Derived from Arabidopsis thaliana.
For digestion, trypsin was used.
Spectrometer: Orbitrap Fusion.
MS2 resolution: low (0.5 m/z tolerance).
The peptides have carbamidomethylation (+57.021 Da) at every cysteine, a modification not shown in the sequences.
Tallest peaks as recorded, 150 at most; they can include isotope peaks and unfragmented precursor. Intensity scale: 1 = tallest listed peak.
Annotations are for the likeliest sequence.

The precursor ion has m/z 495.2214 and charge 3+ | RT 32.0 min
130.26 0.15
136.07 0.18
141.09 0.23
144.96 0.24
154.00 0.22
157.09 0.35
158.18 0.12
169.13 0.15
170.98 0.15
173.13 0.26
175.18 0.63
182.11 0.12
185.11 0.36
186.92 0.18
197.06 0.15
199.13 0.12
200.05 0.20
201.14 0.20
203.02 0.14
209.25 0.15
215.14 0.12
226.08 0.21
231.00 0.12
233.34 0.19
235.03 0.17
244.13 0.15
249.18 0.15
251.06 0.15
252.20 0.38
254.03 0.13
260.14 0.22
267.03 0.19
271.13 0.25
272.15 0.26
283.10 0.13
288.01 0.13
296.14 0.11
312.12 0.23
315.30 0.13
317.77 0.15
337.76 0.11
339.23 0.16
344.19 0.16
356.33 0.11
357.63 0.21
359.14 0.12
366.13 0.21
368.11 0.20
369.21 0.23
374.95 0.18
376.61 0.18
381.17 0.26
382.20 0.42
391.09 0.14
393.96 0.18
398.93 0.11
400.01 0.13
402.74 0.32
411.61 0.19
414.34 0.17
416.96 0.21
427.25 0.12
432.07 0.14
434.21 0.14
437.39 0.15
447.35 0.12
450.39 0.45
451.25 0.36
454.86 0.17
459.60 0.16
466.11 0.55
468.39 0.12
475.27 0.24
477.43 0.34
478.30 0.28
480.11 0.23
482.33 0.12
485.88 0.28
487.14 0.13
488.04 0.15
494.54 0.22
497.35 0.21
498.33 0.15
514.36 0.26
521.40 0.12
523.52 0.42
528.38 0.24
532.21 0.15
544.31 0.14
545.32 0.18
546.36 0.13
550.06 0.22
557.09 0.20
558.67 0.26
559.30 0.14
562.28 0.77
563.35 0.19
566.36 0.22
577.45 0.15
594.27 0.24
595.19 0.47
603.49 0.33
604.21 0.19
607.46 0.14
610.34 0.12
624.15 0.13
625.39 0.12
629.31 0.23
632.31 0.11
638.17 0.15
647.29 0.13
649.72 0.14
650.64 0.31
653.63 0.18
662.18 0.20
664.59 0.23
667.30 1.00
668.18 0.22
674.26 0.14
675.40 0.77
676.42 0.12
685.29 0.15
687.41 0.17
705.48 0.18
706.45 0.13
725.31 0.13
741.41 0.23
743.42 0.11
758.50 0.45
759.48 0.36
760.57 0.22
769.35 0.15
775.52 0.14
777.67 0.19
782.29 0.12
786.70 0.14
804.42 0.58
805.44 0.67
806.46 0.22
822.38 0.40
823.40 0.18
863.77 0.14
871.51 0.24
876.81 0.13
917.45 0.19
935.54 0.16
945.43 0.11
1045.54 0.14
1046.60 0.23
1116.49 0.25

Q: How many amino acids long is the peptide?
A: 13 residues.

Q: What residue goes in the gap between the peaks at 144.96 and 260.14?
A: Measured gap 115.18 versus residue mass 115.03: a match to aspartate (D).

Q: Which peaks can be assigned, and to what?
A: {"136.07": "Y immonium", "144.96": "b2", "157.09": "y1-H2O or y2 2+", "175.18": "y1", "260.14": "b3", "312.12": "y2", "468.39": "y7 2+", "475.27": "y3", "562.28": "y4", "563.35": "y4 13C", "662.18": "b7", "675.40": "y5", "676.42": "y5 13C", "822.38": "y6", "823.40": "y6 13C", "935.54": "y7"}

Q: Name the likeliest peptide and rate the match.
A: SGDDSSLM[Oxidation]LSYHR - secure

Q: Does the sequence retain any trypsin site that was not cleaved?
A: No missed cleavages.

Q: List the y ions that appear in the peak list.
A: y1, y2, y3, y4, y5, y6 and y7.